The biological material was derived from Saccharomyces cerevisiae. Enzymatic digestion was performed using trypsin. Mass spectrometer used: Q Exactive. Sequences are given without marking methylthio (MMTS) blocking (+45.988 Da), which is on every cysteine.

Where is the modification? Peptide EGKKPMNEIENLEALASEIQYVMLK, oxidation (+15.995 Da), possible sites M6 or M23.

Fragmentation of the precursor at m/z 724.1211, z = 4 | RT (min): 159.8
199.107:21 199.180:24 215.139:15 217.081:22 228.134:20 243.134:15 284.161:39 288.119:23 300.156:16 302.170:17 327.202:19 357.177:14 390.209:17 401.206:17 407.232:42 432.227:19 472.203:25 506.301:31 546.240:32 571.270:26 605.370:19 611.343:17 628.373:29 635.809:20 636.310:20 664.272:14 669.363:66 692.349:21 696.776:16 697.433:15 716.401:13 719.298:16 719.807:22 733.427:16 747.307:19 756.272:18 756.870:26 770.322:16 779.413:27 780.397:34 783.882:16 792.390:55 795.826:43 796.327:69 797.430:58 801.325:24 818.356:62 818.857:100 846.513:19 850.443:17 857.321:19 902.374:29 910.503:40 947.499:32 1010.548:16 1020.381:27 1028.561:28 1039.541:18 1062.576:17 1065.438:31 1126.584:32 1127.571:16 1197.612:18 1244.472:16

For y5+ at 669.363, b14++ at 792.390 and y6+ at 797.430, M23 gives a match and placement on M6 gives none. Modified at M23: EGKKPMNEIENLEALASEIQYVM[Oxidation]LK.

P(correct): 99%
Identified fragments: 288.119 = int ASE; 357.177 = int NEI; 390.209 = y3-NH3+; 401.206 = int LASE; 407.232 = y3+; 506.301 = y4+; 635.809 = b11++; 636.310 = b11++ M+1; 669.363 = y5+; 692.349 = b12++; 733.427 = y6-CH4SO+; 756.870 = b13++; 780.397 = y6-NH3+; 783.882 = b14-NH3++; 792.390 = b14++; 797.430 = y6+; 910.503 = y7+; 1039.541 = y8+; 1062.576 = y9-CH4SO+; 1126.584 = y9+; 1197.612 = y10+